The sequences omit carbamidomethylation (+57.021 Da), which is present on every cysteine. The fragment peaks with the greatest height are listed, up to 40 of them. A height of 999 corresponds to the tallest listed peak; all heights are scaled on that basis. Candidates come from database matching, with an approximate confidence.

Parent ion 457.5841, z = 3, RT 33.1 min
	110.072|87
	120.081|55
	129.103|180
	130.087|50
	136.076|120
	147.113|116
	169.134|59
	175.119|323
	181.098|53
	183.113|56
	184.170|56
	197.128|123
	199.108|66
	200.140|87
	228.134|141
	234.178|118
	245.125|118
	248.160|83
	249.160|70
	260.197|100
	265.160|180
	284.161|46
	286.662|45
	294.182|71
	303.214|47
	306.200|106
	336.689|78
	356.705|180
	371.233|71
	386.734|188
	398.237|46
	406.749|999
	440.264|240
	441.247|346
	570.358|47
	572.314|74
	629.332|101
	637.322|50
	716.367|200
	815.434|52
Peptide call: INLNTVSGPGDRK (99%)
Mods: none
Theoretical neutral mass: 1369.7314 Da
Precursor error: -0.7 ppm
Share of listed intensity explained: 21%
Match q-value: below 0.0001
Precursor neutral mass: 1369.730 Da
Assigned peaks: 716.367 [y7]; 129.103 [y1-H2O]; 228.134 [b2]; 147.113 [y1]; 629.332 [y6]; 200.140 [a2]; 572.314 [y5]; 815.434 [y8]; 130.087 [y1-NH3]; 303.214 [y2]; 286.662 [y5 2+]

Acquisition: Organism(s): Ectocarpus siliculosus. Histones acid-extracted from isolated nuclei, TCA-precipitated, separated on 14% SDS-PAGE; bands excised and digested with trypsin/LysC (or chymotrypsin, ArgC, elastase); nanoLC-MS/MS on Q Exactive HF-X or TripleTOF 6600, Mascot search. The protein sample was treated with trypsin for digestion. Instrument and fragmentation method: Q Exactive HF-X, HCD.